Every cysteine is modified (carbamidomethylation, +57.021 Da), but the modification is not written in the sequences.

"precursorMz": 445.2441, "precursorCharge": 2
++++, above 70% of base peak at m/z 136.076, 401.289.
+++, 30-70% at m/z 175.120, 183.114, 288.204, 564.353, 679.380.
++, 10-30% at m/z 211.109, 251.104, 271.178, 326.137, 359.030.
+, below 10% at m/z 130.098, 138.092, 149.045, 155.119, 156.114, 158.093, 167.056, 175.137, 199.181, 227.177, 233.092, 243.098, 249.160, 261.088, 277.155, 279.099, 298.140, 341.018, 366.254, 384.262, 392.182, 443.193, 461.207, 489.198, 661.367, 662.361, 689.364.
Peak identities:
- 175.120: y1 +R
- 288.204: y2 +L
- 401.289: y3 +L
- 564.353: y4 +Y
- 679.380: y5 +D
- 211.109: b2 +[Glu->pyro-Glu]-EV
- 326.137: b3 +D
- 489.198: b4 +Y
- 158.093: y1-NH3
- 271.178: y2-NH3
- 384.262: y3-NH3
- 661.367: y5-H2O
- 183.114: a2
- 298.140: a3
- 461.207: a4
- 199.181: int(LL-CO)
- 227.177: int(LL)
- 249.160: int(YL-CO)
- 251.104: int(DY-CO)
- 277.155: int(YL)
- 279.099: int(DY)
- 392.182: int(DYL)
- 136.076: Y immonium
Peptide call: [Glu->pyro-Glu]-EVDYLLR (prob. 0.35) or [Glu->pyro-Glu]-EVDYLIR (prob. 0.35)
I/L variants: identical fragment masses.
Precursor neutral mass: 888.474 Da

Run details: Material from Arabidopsis thaliana was analysed. The proteins underwent trypsin digestion. For these measurements the instrument was Q Exactive.